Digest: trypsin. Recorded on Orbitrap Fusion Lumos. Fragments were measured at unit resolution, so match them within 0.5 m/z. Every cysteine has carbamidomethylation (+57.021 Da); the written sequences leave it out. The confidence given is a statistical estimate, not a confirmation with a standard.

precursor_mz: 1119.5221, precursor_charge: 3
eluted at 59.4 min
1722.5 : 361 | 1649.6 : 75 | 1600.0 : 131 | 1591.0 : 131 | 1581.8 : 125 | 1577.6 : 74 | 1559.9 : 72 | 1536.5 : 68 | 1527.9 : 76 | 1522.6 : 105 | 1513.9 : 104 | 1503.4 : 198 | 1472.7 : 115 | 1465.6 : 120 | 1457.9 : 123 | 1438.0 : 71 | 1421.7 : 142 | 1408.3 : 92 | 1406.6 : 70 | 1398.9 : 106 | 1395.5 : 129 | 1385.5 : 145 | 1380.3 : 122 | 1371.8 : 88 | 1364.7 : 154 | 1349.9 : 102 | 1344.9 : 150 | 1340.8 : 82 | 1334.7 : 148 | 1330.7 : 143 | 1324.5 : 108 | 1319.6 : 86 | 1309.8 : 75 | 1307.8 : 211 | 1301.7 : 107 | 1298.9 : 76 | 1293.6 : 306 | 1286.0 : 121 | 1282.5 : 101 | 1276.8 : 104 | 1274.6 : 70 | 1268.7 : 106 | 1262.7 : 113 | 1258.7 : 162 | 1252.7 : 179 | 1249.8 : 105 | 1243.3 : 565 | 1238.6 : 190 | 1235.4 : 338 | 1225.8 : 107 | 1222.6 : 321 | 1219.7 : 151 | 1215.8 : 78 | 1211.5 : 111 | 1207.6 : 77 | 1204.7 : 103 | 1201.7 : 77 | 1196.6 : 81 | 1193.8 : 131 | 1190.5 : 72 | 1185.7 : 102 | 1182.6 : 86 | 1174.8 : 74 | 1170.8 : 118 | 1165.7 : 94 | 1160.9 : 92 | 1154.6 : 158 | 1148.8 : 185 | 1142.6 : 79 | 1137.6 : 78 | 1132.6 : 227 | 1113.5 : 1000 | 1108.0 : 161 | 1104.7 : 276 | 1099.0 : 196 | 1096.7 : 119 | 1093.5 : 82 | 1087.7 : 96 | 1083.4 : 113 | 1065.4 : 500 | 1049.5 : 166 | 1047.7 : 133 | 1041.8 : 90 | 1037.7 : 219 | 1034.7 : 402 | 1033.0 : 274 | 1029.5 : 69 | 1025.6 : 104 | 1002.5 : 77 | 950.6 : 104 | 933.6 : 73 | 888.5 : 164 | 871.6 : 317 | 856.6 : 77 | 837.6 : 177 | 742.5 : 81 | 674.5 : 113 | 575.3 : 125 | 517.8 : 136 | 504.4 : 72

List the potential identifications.
AEINGLAALGKYEGSGDECGAAGQSLYVANHAY
Probability: 99%
Runners-up: none

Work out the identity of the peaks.
p-H2O(3+) at 1113.5, y(11) at 1222.6, y(12) at 1293.6, y(9) at 1037.7, y(24)(2+) at 1252.7, y(7) at 837.6, b(18)(2+) at 888.5, y(13) at 1364.7, y(26)(2+) at 1344.9, b(13) at 1330.7, y(14) at 1421.7, y(15) at 1581.8, y(5) at 575.3, b(15)-NH3 at 1457.9, y(27)(2+) at 1380.3, y(29)(2+) at 1465.6, b(23)(2+) at 1096.7, y(6) at 674.5, y(30)(2+) at 1522.6, y(8) at 950.6, b(23)-H2O(2+) at 1087.7, y(10) at 1165.7, b(24)(2+) at 1160.9, b(12) at 1201.7, y(4) at 504.4

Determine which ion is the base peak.
m/z 1113.5: p-H2O(3+), the whole peptide after loss of water.

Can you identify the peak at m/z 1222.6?
Ion: y(11). m/z: 1222.6. Corresponds to the last 11 residues (GQSLYVANHAY), charge 1+.

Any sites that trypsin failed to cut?
1; cleavage was missed after K11.